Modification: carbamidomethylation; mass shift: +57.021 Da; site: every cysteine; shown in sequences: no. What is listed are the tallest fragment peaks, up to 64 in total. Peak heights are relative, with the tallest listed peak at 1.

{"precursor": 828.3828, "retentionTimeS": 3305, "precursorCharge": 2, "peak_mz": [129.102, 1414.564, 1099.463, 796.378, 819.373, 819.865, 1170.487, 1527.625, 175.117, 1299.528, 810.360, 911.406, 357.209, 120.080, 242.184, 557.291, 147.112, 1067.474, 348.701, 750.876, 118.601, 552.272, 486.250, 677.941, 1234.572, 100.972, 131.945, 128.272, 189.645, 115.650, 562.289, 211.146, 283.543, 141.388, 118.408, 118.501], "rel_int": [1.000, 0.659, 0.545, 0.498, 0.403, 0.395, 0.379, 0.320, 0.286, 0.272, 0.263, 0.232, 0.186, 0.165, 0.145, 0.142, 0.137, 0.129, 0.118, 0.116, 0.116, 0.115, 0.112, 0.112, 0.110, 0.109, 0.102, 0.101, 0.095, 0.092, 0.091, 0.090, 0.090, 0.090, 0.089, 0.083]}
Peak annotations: y1 +R at 175.117 | y4 +TFE at 552.272 | y6 +EE at 810.360 | y7 +T at 911.406 | y9 +GM at 1099.463 | y10 +A at 1170.487 | y11 +E at 1299.528 | y12 +D at 1414.564 | y13 +L at 1527.625 | b2 +KL at 242.184 | b3 +D at 357.209 | b4 +E at 486.250 | b5 +A at 557.291 | precursor-H2O 2+ at 819.373 | precursor-NH3 2+ at 819.865 | imm(F) at 120.080
First choice: KLDEAGMTEETFER
Confidence: almost certain
Close rivals: none
Elemental formula: C69H110N18O27S | Bonds covered: 9 of 13 | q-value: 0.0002 | Protein match: RAF-like serine/threonine-protein kinase PRAF (PRAF, A0A2R6XIK6) | Residues: 1305-1318 | Organism: Marchantia polymorpha | Neutral mass: 1654.751 Da | Order taken from the database: G6-M7, T11-E13

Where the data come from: The sample was prepared from Marchantia polymorpha. Conditions of this sample: run type: fraction series; material: thallus with rhizoids; pooled conditions: Tak-1, Tak-2, Mpfer-1, Mpmri-1; extract: strong cation exchange fractionation; fraction: SCX fraction 6. Protein cleavage by trypsin. Instrument used: Q Exactive Plus. Fragmentation used: HCD.